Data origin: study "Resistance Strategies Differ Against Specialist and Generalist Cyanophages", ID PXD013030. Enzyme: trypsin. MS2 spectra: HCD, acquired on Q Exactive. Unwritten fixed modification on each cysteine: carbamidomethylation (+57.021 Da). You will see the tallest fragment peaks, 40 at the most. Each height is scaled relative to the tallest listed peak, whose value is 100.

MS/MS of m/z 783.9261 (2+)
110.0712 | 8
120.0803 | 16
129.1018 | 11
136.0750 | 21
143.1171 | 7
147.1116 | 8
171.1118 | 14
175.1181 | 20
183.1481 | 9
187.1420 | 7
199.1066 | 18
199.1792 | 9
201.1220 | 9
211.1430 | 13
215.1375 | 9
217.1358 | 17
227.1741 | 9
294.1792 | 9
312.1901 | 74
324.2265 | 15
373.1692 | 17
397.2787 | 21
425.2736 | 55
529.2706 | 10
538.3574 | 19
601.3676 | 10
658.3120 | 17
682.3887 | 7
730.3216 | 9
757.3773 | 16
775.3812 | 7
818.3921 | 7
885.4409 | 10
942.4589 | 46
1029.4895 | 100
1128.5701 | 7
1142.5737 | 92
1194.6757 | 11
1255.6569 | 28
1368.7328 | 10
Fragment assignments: 373.1692 = y3; 529.2706 = y4; 658.3120 = y5; 757.3773 = y6; 885.4409 = y7; 942.4589 = y8; 1029.4895 = y9; 1142.5737 = y10; 1255.6569 = y11; 1368.7328 = y12; 199.1066 = b2; 312.1901 = b3; 425.2736 = b4; 538.3574 = b5; 1194.6757 = b11; 294.1792 = b3-18; 171.1118 = a2; 397.2787 = a4; 183.1481 = int(PL-28); 199.1792 = int(LI-28); 201.1220 = int(IS); 211.1430 = int(PL); 227.1741 = int(LI); 324.2265 = int(PLI)
Suggested sequence: TPLIISGQVERPQE (0.99)
Chemical formula: C68H115N19O23
Error: -2.3 ppm
Explained intensity: 79%
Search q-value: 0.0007
Cleavage: one end was not made by the enzyme
Residues whose order the peaks leave open: T1-P2, P12-E14